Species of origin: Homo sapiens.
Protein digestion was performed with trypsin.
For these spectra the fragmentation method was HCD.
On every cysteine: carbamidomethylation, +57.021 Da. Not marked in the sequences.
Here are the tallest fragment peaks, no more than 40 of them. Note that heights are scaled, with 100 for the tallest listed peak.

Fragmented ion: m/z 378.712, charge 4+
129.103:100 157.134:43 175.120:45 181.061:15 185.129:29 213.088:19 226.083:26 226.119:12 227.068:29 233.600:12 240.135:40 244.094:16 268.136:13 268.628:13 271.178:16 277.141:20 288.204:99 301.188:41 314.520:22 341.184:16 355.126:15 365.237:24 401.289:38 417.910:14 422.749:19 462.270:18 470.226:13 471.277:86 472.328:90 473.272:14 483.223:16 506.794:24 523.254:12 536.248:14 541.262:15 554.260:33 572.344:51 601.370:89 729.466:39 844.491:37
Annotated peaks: y1 at 175.120, y2 at 288.204, y3 at 401.289, y4 at 472.328, y5 at 601.370, y5^2 at 301.188, y6 at 729.466, y6^2 at 365.237, y7 at 844.491, y7^2 at 422.749, y8^2 at 471.277, y8^3 at 314.520, y9^2 at 506.794, b2 at 244.094, y2-17 at 271.178, y8-18^2 at 462.270, b2-18 at 226.083, b2-17 at 227.068, b3-17 at 355.126, b4-17 at 483.223, b5-17 at 554.260, b5-18^2 at 277.141, internal AI-28 at 157.134, internal AI at 185.129, internal PD at 213.088, internal PDK at 341.184, internal PDKE at 470.226, internal PDKEA at 541.262
Top hit: QDQKAPDKEAILR
Chance of being right: 0.99
Alternatives: n/a
Modifications: none
Calculated monoisotopic mass: 1510.8104 Da
Share of listed intensity explained: 76%
Taxon: Homo sapiens
Precursor neutral mass: 1510.819 Da
Order taken from the database: Q1-D2, Q3-K4